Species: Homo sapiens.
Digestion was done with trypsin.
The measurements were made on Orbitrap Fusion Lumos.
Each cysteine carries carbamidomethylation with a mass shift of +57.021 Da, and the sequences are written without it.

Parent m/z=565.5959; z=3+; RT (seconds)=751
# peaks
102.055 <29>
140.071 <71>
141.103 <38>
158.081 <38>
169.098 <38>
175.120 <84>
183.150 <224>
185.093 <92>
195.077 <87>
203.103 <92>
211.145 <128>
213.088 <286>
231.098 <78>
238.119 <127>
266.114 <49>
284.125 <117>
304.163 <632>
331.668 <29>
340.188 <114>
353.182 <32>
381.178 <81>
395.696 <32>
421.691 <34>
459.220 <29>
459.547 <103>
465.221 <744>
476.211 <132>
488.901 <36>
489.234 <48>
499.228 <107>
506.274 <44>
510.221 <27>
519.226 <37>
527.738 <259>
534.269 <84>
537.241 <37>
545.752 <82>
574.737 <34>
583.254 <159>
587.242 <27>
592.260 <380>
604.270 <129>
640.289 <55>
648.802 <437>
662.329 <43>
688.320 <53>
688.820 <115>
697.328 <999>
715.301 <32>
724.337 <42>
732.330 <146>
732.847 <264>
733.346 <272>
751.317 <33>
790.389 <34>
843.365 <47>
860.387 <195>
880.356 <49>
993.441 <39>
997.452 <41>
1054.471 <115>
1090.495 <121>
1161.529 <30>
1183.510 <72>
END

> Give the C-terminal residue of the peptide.
R (arginine).

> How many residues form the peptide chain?
The peptide is 15 residues long.

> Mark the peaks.
mz,ion
102.06,a1
141.10,internal AP-CO
169.10,internal AP
175.12,y1
183.15,internal PL-CO
203.10,a2
211.15,internal PL
213.09,b2-H2O
231.10,b2
284.13,b3-H2O
304.16,y2
340.19,internal PLE
381.18,b4-H2O
421.69,y7-H2O++
465.22,y12+++
476.21,y4
488.90,y13+++
489.23,y13+++ isotope
499.23,y8++
519.23,y9-NH3++
527.74,y9++
534.27,internal PLEGH
583.25,y10-H2O++
587.24,y5-NH3
592.26,y10++
604.27,y5
640.29,y11-NH3++
648.80,y11++
662.33,internal PLEGHQ
688.32,y12-H2O++
688.82,y12-NH3++
697.33,y12++
715.30,y6-NH3
724.34,y13-NH3++
732.33,y6
732.85,y13++
733.35,y13++ isotope
843.37,y7-NH3
860.39,y7
997.45,y8
1054.47,y9
1183.51,y10

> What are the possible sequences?
ETAPLEGHQQQGDER
Est. probability: 99%